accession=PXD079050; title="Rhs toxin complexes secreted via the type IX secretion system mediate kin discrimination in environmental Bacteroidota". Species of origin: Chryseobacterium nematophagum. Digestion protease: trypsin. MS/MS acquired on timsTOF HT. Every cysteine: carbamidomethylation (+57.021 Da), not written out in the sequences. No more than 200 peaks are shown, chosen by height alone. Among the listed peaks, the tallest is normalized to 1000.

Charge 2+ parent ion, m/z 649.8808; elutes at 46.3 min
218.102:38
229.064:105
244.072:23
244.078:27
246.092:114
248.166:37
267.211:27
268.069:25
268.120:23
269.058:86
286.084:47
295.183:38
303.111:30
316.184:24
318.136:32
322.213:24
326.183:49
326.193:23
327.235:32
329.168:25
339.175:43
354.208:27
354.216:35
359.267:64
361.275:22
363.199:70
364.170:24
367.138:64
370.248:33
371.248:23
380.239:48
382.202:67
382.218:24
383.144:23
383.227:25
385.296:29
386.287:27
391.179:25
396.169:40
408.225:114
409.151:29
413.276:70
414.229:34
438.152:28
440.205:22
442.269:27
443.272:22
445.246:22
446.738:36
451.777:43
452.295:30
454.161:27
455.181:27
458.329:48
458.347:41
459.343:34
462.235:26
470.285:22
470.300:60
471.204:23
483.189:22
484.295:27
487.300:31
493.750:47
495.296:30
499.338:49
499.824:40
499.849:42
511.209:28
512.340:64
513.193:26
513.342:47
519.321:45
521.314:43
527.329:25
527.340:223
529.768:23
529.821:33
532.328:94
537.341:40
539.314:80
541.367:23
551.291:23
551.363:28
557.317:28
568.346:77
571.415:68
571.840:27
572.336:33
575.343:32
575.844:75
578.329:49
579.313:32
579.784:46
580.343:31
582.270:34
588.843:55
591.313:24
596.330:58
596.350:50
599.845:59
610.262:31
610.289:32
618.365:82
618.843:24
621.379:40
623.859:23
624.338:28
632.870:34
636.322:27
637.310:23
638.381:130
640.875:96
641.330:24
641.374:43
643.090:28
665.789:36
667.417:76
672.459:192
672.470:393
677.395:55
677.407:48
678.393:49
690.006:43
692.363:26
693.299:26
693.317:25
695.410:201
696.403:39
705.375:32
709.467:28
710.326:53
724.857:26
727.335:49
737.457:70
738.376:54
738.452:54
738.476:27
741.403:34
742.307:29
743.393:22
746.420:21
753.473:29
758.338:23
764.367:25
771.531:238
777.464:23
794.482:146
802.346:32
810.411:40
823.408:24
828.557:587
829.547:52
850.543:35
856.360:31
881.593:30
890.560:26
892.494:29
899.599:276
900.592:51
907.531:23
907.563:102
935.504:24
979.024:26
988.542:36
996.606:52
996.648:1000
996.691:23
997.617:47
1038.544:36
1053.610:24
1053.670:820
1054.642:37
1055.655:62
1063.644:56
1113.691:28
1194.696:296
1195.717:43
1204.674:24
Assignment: NMGPAGVTLVVIK [secure]
Modifications: none
Formula: C58H103N15O16S
Precursor error: +3.3 ppm
Cleavages seen: 9 of 12
Species: Chryseobacterium nematophagum
Order not shown by the fragments: N1-M2, V11-K13
Peak annotations:
996.65: y10
1053.67: y11
828.56: y8
672.47: y6
899.60: y9
771.53: y7
527.34: y11++
246.09: b2
229.06: b2-NH3
640.88: precursor-H2O++
413.28: int(VTLV)
571.42: y5
359.27: y3
710.33: b8-H2O
458.33: y4
286.08: b3-NH3
641.37: precursor-H2O++ isotope
610.26: b7-NH3
303.11: b3
881.59: y9-H2O
823.41: b9-H2O
471.20: b5
383.14: b4-NH3